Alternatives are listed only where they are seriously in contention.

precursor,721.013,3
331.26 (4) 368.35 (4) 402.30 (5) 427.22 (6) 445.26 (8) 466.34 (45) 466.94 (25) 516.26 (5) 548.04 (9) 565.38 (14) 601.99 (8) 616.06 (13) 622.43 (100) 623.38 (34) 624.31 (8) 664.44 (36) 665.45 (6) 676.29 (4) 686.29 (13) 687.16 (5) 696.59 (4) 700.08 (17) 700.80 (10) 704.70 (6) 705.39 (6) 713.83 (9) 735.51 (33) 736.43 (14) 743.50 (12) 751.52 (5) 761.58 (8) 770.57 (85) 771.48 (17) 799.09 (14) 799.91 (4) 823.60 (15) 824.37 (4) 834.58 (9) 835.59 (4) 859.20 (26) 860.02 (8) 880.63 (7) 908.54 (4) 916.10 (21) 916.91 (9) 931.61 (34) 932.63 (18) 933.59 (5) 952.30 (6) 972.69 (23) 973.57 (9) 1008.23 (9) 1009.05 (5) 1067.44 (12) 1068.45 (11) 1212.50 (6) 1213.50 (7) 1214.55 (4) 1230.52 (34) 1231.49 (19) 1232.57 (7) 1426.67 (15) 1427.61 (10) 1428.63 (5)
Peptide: SGNSVAC(cam)FEDYPVLGYAIAK (high, 99%)
Explained intensity: 79%
Cleavages seen: 14 of 19
Source protein: Glutamine ABC transporter substrate-binding protein (B2M23_07330, A0AAC9QTI4)
Residues: 184-203
Measured neutral mass: 2160.017 Da
Ion assignments: 622.43 [y6] | 770.57 [b14^2] | 466.34 [y9^2] | 664.44 [b12^2] | 931.61 [y9] | 1230.52 [b11] | 623.38 [y6 iso1] | 735.51 [y7] | 859.20 [y15^2] | 972.69 [b18^2] | 916.10 [b17^2] | 1231.49 [b11 iso1] | 932.63 [y9 iso1] | 1426.67 [b13] | 823.60 [y14^2] | 565.38 [y5] | 799.09 [b15^2] | 736.43 [y7 iso1] | 616.06 [b11^2] | 1067.44 [b10] | 743.50 [y13^2] | 1427.61 [b13 iso1] | 834.58 [y8] | 548.04 [y10^2] | 713.83 [b13^2] | 1008.23 [b19^2] | 761.58 [b14-H2O^2] | 445.26 [b5] | 880.63 [b16^2] | 1213.50 [b11-NH3] | 1212.50 [b11-H2O] | 427.22 [b5-H2O] | 516.26 [b6] | 402.30 [y4] | 908.54 [y16^2] | 331.26 [y3] | 835.59 [y8 iso1] | 1214.55 [b11-NH3 iso1] | 676.29 [b7] | 368.35 [y7^2]

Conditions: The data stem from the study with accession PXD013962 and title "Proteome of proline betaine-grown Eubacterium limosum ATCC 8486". The biological source of the sample is Eubacterium limosum. Anaerobic cultures harvested at OD600 0.45; cryogrinding, RIPA and urea/thiourea lysis, TCA precipitation, trypsin digestion; 2D LC (high-pH C18, 8 fractions, then low-pH C18) on Orbitrap Fusion with CID/ETD ion-trap MS2. Conditions of this sample: strain: ATCC 8486; material: cells; medium: defined medium with 50 mM proline betaine; treatment: growth substrate proline betaine. Cleavage enzyme: trypsin. Instrument for these spectra: Orbitrap Fusion. Fragment m/z values are accurate only to about 0.5.